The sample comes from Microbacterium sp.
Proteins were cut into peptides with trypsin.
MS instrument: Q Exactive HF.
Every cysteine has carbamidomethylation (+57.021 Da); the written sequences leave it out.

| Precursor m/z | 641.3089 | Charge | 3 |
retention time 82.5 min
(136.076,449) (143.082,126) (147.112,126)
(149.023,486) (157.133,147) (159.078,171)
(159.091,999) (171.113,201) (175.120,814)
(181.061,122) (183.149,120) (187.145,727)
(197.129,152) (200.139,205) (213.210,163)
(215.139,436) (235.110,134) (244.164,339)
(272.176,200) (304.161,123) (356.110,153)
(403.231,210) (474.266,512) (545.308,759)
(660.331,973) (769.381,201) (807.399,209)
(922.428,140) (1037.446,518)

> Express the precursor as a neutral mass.
Subtract 1.00728 from the m/z and multiply the result by 3: 1920.905 Da.

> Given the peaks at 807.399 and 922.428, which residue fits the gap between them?
The residue mass of aspartate (D) is 115.027, which matches the gap of 115.029.

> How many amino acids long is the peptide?
The peptide has 17 residues.

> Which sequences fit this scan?
* QDEAKTLVDDFDAAVER (confidence 0.99)

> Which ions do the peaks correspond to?
int(AA): 143.082
int(AV): 171.113
y1: 175.120
int(TL-CO): 187.145
int(TL-H2O): 197.129
int(AK): 200.139
int(TL): 215.139
y2: 304.161
b3-NH3: 356.110
y3: 403.231
y4: 474.266
y5: 545.308
y6: 660.331
b7-NH3: 769.381
y7: 807.399
y8: 922.428
y9: 1037.446

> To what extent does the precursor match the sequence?
Calculated m/z: 641.3094; error: -0.8 ppm.